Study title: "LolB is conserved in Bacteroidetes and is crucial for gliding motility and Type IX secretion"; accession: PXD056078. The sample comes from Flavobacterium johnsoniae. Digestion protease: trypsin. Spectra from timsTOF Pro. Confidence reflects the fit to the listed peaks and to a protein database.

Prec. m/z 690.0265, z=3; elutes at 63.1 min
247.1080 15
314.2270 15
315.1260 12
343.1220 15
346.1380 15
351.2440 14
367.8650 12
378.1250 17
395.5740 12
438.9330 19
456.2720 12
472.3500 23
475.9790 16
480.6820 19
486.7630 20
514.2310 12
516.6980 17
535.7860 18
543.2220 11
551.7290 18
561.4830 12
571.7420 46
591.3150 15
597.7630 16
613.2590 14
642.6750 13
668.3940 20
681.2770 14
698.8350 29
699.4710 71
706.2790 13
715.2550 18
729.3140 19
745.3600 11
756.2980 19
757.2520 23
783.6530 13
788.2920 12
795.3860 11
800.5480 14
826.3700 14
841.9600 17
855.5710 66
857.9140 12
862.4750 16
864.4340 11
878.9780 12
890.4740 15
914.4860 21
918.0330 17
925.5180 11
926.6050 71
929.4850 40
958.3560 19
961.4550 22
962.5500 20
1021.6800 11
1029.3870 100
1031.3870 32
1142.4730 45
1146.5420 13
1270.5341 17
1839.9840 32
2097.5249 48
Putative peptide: DGAAAQYGSDAIAGVINIVLK, carrying a sodium ion in place of a proton (+21.982 Da) at an undetermined site
Confidence in the match: 90%
Next best: none in contention
Precursor neutral mass: 2067.058 Da
Ion assignments:
ion	m/z
b4	315.1260
y4	472.3500
b6	514.2310
y6	699.4710
y16²⁺	841.9600
y8	855.5710
y9	926.6050
b10	958.3560
b11	1029.3870
b12	1142.4730
b14	1270.5341